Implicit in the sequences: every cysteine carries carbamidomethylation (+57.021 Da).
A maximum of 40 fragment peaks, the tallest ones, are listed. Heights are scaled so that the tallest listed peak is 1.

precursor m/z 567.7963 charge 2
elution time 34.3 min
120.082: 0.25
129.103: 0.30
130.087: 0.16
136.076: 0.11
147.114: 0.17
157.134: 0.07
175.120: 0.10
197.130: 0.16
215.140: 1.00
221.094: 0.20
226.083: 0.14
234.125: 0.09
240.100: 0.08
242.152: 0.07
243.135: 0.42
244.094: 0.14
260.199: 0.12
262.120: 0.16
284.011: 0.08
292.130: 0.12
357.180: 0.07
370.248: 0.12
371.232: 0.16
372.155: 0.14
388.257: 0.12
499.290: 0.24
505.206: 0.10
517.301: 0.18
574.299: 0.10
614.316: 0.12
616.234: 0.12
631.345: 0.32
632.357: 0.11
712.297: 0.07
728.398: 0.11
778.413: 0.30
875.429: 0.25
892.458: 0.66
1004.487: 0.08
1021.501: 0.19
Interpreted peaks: y(1) +K 147.11, y(2) +L 260.20, y(3) +Q 388.26, y(4) +E 517.30, y(5) +N 631.35, y(6) +F 778.41, y(7) +N 892.46, y(8) +E 1021.50, b(2) +IE 243.14, b(3) +N 357.18, y(1)-18 129.10, y(1)-17 130.09, y(3)-18 370.25, y(3)-17 371.23, y(4)-18 499.29, y(5)-17 614.32, y(7)-17 875.43, a(2) 215.14, internal-EN-18 226.08, internal-NF-28 234.13, internal-QL 242.15, internal-EN 244.09, internal-NF 262.12, internal-NEQ 372.16, internal-ENFN 505.21, F immonium 120.08
Proposed peptide: IENFNEQLK (almost certain, 99%)
PTMs: none | Error: +5.6 ppm | Cleavages seen: 8 of 8 | Protein match: Guanylate-binding protein 5 (GBP5, Q96PP8) | Taxon: Homo sapiens

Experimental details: The analysed material came from Homo sapiens. Fragmentation was done with HCD.